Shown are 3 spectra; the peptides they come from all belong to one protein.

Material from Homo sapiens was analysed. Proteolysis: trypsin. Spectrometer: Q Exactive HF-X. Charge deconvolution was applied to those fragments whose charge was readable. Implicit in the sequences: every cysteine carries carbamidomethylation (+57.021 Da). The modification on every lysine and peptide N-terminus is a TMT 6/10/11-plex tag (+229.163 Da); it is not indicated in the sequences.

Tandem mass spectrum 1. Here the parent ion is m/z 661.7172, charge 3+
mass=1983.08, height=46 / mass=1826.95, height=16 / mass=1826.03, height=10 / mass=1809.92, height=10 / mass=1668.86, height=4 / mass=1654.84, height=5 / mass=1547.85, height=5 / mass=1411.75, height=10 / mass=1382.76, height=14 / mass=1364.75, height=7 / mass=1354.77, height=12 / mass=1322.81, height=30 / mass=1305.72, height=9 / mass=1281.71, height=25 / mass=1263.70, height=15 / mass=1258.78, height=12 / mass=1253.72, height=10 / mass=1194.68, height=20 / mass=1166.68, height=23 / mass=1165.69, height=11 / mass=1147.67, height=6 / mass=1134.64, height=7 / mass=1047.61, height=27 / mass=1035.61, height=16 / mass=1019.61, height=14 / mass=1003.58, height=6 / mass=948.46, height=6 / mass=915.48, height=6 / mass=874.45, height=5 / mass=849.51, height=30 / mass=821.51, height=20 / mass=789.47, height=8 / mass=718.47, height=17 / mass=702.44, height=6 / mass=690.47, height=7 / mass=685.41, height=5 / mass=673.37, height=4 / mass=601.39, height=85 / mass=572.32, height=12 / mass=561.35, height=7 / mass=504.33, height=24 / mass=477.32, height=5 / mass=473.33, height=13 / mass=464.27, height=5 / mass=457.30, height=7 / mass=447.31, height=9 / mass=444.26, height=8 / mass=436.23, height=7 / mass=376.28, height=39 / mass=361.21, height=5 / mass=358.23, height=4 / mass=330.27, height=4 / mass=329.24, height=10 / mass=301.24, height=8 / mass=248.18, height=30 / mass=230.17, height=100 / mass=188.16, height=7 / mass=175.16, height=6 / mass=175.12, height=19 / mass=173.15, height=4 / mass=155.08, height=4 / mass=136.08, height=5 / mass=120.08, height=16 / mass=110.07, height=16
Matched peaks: {"y1": 376.28, "y2": 447.31, "y3": 504.33, "y4": 601.39, "y5": 702.44, "y6": 789.47, "y9": 1134.64, "b1": 361.21, "b2": 718.47, "b3": 849.51, "b5": 1047.61, "b6": 1194.68, "b7": 1281.71, "b8": 1382.76, "y5-NH3": 685.41, "b7-H2O": 1263.70, "b8-H2O": 1364.75, "a2": 690.47, "a3": 821.51, "a5": 1019.61, "a6": 1166.68, "a7": 1253.72, "a8": 1354.77, "internal PG": 155.08, "immonium F": 120.08, "intact tag": 230.17}
Sequence: MKMPTFSTPGAK (prob. 99%)

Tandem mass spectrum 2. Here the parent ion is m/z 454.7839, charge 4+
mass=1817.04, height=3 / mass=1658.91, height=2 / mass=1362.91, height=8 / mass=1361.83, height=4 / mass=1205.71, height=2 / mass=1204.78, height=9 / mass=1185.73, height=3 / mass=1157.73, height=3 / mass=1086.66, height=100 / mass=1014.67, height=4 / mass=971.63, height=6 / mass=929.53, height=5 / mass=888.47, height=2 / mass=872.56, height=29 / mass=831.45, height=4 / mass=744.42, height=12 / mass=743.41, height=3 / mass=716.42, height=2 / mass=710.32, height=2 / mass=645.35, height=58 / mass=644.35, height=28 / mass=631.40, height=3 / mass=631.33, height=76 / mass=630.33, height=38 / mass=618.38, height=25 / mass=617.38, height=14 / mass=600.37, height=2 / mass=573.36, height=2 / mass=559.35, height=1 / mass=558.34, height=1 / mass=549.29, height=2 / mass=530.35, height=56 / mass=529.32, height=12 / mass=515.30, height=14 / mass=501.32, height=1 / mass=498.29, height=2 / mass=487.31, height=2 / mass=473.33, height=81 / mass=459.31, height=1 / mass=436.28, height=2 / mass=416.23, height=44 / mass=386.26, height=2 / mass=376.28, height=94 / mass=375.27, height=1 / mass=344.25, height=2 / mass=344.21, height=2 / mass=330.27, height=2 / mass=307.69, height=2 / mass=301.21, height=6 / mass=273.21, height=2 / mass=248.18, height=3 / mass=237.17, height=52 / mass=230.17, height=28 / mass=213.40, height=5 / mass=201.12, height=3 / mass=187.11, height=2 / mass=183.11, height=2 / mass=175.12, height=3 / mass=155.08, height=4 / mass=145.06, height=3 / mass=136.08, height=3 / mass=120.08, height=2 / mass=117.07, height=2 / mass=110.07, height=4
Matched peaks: {"y1": 376.28, "y2": 473.33, "y2++": 237.17, "y3": 530.35, "y4": 631.40, "b4": 872.56, "b5": 971.63, "b6": 1086.66, "b7": 1185.73, "a7": 1157.73, "internal GP": 155.08, "internal VT-H2O": 183.11, "internal VT": 201.12, "intact tag": 230.17}
Sequence: IKGDVDVTGPK (prob. 95%)

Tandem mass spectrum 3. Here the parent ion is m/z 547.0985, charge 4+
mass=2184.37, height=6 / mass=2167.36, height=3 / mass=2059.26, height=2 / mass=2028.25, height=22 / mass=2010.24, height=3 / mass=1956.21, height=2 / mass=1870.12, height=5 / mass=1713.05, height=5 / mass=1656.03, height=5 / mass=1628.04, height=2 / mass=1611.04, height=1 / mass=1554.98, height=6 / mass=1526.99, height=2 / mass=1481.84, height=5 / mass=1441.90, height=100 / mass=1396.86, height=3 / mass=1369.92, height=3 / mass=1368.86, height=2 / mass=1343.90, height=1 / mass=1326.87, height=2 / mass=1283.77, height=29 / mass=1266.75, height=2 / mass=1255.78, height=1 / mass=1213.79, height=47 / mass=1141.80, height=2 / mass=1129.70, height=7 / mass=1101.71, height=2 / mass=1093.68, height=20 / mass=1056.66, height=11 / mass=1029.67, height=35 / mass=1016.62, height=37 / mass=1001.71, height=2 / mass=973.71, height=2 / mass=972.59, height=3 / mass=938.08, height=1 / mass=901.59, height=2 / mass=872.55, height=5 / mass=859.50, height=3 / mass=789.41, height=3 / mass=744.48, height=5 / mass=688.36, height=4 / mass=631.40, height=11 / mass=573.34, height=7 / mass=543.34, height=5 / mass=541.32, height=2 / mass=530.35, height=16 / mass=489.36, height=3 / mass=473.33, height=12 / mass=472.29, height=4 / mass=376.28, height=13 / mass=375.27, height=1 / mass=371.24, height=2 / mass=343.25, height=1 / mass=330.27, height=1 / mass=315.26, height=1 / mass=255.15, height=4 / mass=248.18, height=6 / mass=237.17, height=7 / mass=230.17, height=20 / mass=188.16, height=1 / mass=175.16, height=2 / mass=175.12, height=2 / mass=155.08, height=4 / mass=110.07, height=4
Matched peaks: {"y1": 376.28, "y2": 473.33, "y2++": 237.17, "y3": 530.35, "y4": 631.40, "y5": 744.48, "y7": 972.59, "b3": 1001.71, "b5": 1213.79, "b6": 1326.87, "b7": 1441.90, "b8": 1554.98, "b9": 1656.03, "b10": 1713.05, "a3": 973.71, "a8": 1526.99, "a9": 1628.04, "internal GP": 155.08, "intact tag": 230.17}
Sequence: GKKPDIDITGPK (prob. 99%)

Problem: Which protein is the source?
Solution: Neuroblast differentiation-associated protein AHNAK (AHNAK, Q09666).